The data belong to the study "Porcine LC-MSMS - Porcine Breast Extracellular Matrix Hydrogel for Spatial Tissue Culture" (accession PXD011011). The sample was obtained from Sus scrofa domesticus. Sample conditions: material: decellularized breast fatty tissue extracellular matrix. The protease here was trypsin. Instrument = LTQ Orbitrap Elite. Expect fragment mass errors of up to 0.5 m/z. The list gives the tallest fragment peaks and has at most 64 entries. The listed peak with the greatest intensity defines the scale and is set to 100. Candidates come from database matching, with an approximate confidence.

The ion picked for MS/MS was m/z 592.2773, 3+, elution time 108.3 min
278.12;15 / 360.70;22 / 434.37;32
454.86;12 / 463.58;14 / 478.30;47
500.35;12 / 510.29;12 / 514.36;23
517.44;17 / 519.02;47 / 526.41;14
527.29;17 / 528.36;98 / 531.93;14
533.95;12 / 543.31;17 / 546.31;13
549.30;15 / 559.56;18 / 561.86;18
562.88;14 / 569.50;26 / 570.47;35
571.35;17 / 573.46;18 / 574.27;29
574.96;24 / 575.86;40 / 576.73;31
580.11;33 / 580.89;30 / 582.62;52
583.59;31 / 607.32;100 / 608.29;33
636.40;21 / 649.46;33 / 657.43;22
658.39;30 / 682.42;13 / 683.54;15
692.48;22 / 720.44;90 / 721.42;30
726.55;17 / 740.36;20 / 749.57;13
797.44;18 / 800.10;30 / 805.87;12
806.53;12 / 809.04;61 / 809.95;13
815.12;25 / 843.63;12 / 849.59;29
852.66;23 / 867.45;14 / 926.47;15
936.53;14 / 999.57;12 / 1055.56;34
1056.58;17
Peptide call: ASGEHVTDEEIESIMK (0.50) or ASGEHVTDEELESLMK (0.50)
The I/L forms fit the peaks equally well.
Measured neutral mass: 1773.810 Da
Peaks accounted for, taking the likeliest candidate: y2+ 278.12 | y4+ 478.30 | y5+ 607.32 | y6+ 720.44 | y7+ 849.59 | y14++ 809.04 | y15++ 852.66 | b7+ 682.42 | b8+ 797.44 | b9+ 926.47 | b9++ 463.58 | b10+ 1055.56 | b10++ 528.36 | b12++ 649.46 | b14++ 749.57 | b15++ 815.12 | b9-H2O++ 454.86 | y5+ M+1 608.29 | y6+ M+1 721.42 | b10+ M+1 1056.58